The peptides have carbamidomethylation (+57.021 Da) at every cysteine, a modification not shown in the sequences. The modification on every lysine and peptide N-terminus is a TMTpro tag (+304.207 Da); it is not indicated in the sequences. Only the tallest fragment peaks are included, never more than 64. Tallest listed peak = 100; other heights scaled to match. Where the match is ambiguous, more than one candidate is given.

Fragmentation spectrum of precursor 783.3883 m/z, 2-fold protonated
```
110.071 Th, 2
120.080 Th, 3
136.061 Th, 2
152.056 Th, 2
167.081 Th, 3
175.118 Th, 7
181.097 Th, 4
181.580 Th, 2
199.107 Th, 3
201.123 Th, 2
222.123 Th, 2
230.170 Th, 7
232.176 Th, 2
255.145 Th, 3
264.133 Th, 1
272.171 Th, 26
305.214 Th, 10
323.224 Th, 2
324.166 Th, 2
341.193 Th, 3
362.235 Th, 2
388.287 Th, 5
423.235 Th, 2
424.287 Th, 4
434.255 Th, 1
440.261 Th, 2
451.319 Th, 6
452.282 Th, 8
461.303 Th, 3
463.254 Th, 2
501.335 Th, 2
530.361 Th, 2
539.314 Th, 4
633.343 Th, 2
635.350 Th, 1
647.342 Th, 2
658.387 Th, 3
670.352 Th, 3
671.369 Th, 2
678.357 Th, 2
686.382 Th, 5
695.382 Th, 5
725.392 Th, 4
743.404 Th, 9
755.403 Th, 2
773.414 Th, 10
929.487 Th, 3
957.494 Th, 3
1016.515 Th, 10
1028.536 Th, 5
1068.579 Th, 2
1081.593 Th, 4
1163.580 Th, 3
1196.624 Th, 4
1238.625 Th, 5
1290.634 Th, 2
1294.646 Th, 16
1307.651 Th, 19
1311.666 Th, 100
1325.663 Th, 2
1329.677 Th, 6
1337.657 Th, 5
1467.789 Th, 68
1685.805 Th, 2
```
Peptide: FSFSPSAVS[Phospho]PR [secure, 99%]
Modified residues: phosphorylation on S9 | Backbone bonds with an ion: 8 of 10 | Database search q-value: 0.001 | Residues the ladder does not order: P5-S6, V8-S9
Fragment assignments:
y1 175.118
y2 272.171
b1 452.282
b2 539.314
b3 686.382
b4 773.414
b6 957.494
b7 1028.536
y2-NH3 255.145
y3-H3PO4 341.193
y4-H3PO4 440.261
y7-H3PO4 695.382
y9-H3PO4 929.487
y10-H3PO4 1016.515
b4-H2O 755.403
b9-H3PO4 1196.624
a1 424.287
a3 658.387
imm. F 120.080
intact tag 305.214

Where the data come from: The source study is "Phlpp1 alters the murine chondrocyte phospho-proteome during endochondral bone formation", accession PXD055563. Species sampled: Mus musculus. The sample: material: chondrocytes; extract: phosphopeptide enriched (Fe-NTA); fraction: 08. Digestion of the proteins employed trypsin. Acquisition was done on Orbitrap Fusion Lumos.